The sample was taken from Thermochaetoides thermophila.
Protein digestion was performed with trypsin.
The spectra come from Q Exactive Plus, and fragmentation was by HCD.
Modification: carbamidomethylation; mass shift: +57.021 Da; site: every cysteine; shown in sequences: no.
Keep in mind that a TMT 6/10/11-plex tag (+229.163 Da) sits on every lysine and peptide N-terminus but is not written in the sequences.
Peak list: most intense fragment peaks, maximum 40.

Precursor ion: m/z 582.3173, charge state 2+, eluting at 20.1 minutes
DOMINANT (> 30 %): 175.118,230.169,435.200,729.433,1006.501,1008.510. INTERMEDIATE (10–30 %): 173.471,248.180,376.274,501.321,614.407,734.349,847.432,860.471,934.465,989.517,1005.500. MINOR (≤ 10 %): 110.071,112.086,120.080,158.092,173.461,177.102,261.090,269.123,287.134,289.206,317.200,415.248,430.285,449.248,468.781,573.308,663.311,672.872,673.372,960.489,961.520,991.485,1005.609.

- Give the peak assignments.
  * 112.086 = imm R-NH3
* 158.092 = y1-NH3
* 175.118 = y1
* 230.169 = cleaved tag
* 261.090 = int. ME
* 287.134 = y2-NH3
* 289.206 = a1
* 317.200 = b1
* 430.285 = b2
* 435.200 = y3
* 501.321 = b3
* 573.308 = p-H2O^2+
* 614.407 = b4
* 663.311 = y5
* 729.433 = b5
* 734.349 = y6
* 847.432 = y7
* 860.471 = b6
* 961.520 = a7
* 989.517 = b7

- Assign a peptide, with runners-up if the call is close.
  SLALDMER
Confidence in the match: 99%

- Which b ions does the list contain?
  b1, b2, b3, b4, b5, b6 and b7.